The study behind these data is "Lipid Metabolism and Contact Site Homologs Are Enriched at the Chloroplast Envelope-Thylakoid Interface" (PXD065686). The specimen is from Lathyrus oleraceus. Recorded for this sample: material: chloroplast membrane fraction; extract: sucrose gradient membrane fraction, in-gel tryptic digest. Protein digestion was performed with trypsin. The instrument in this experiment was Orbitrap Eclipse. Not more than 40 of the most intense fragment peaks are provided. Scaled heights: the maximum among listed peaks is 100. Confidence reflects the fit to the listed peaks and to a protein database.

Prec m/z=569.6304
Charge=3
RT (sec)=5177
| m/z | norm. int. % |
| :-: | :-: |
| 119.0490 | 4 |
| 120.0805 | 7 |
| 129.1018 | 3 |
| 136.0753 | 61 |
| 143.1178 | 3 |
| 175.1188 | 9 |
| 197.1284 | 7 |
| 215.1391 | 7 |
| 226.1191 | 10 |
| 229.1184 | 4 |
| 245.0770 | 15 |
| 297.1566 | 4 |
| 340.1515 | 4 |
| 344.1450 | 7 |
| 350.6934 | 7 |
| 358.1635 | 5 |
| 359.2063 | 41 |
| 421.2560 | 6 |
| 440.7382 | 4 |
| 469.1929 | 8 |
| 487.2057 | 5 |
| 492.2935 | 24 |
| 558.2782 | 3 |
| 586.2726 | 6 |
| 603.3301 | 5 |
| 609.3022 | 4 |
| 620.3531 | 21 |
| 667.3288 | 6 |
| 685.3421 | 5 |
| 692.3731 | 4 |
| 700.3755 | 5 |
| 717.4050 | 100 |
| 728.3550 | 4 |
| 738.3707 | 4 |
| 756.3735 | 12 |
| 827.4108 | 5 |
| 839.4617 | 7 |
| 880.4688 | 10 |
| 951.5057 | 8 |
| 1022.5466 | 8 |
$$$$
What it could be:
1) ELDEVVAAYPQAFVR: 0.98
Mods: none
Calculated mass: 1705.8675 Da
Matched intensity: 92%
Bonds covered: 11 of 14
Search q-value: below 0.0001
Measured neutral mass: 1705.869 Da
Order not shown by the fragments: E1-D3, F13-V14
Peaks accounted for: 175.1188 y1, 421.2560 y3, 492.2935 y4, 620.3531 y5, 717.4050 y6, 359.2063 y6²⁺, 880.4688 y7, 440.7382 y7²⁺, 951.5057 y8, 1022.5466 y9, 358.1635 b3, 487.2057 b4, 586.2726 b5, 685.3421 b6, 756.3735 b7, 827.4108 b8, 603.3301 y5-NH3, 700.3755 y6-NH3, 350.6934 y6-NH3²⁺, 340.1515 b3-H2O, 469.1929 b4-H2O, 667.3288 b6-H2O, 738.3707 b7-H2O, 215.1391 a2, 558.2782 a5, 226.1191 int. PQ, 229.1184 int. LD, 245.0770 int. DE, 297.1566 int. PQA, 344.1450 int. DEV, 120.0805 F immonium, 136.0753 Y immonium